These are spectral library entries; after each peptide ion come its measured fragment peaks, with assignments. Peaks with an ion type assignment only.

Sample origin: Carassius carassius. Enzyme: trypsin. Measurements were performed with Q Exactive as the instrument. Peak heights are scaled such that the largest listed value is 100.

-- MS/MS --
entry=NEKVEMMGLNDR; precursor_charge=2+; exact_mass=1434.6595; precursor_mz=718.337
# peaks
- m/z=175.119 rel=10 annotation=y_1
- m/z=216.098 rel=4 annotation=a_2
- m/z=226.081 rel=3 annotation=b_2-H2O
- m/z=244.092 rel=11 annotation=b_2
- m/z=355.161 rel=4 annotation=b_3-NH3
- m/z=372.187 rel=5 annotation=b_3
- m/z=443.260 rel=4 annotation=a_4
- m/z=453.244 rel=4 annotation=b_4-H2O
- m/z=471.256 rel=16 annotation=b_4
- m/z=574.293 rel=15 annotation=y_5
- m/z=596.792 rel=22 annotation=y_10++
- m/z=705.334 rel=16 annotation=y_6
- m/z=836.379 rel=30 annotation=y_7
- m/z=965.415 rel=100 annotation=y_8
- m/z=1064.485 rel=81 annotation=y_9
- m/z=1192.589 rel=7 annotation=y_10
- m/z=1435.669 rel=67 annotation=prec
ID confidence: 99%

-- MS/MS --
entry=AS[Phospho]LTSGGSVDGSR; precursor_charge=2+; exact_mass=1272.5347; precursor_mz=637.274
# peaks
- m/z=171.076 rel=2 annotation=int TS-H2O
- m/z=173.055 rel=8 annotation=int DG
- m/z=175.119 rel=5 annotation=y_1
- m/z=189.087 rel=1 annotation=int TS
- m/z=215.138 rel=4 annotation=int LT
- m/z=254.149 rel=16 annotation=b_3-H3PO4
- m/z=319.172 rel=22 annotation=y_3
- m/z=355.197 rel=7 annotation=b_4-H3PO4
- m/z=434.198 rel=10 annotation=y_4
- m/z=442.233 rel=2 annotation=b_5-H3PO4
- m/z=499.250 rel=2 annotation=b_6-H3PO4
- m/z=533.265 rel=6 annotation=y_5
- m/z=620.299 rel=9 annotation=y_6
- m/z=677.325 rel=18 annotation=y_7
- m/z=734.342 rel=59 annotation=y_8
- m/z=803.361 rel=8 annotation=y_9-H2O
- m/z=821.373 rel=100 annotation=y_9
- m/z=904.411 rel=3 annotation=y_10-H2O
- m/z=922.421 rel=79 annotation=y_10
ID confidence: 99%